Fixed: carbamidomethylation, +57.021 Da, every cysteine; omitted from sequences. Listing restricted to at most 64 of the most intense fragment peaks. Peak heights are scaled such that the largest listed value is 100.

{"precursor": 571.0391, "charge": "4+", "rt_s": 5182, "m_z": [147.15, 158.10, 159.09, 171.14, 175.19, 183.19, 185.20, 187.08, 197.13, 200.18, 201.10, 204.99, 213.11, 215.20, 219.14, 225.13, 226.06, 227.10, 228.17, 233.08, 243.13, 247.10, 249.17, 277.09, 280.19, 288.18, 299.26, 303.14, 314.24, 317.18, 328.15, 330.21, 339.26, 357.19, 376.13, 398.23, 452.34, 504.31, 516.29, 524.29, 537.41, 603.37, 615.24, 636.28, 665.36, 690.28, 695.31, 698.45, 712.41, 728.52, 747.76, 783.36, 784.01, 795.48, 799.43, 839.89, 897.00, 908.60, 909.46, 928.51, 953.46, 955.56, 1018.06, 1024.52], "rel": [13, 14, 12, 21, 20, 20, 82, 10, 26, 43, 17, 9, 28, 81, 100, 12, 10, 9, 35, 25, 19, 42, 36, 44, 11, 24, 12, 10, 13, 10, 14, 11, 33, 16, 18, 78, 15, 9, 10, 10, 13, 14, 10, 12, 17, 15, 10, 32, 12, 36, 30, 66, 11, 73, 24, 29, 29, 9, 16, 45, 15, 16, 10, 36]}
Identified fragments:
ion	m/z
y1	147.15
y2	303.14
y4	537.41
y5	665.36
y7	909.46
y8	1024.52
y11^2	690.28
y12^2	747.76
y13^2	783.36
y14^2	839.89
y15^2	897.00
y16^2	953.46
y16^3	636.28
y17^2	1018.06
b2	247.10
b3	376.13
b5	603.37
b16^2	908.60
b6-H2O	698.45
a2	219.14
Interpretation: VFEINLADLNKDEDQAYRK, probability 0.99
Molecular formula: C100H157N27O34
Theoretical neutral mass: 2280.1386 Da
Mass error: -5.0 ppm
Share of listed intensity explained: 33%
Bond coverage: 14 of 18
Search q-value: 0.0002
Precursor neutral mass: 2280.127 Da

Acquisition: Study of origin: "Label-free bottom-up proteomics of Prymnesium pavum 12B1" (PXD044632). The sample is from Prymnesium parvum. Sample details: strain: 12B1; material: lyophilized cell pellet; extract: tryptic peptides (urea/SDS lysate). The sample was digested using trypsin. How were the spectra acquired? On Orbitrap Fusion, using HCD. The fragment scans are low resolution (about ±0.5 m/z).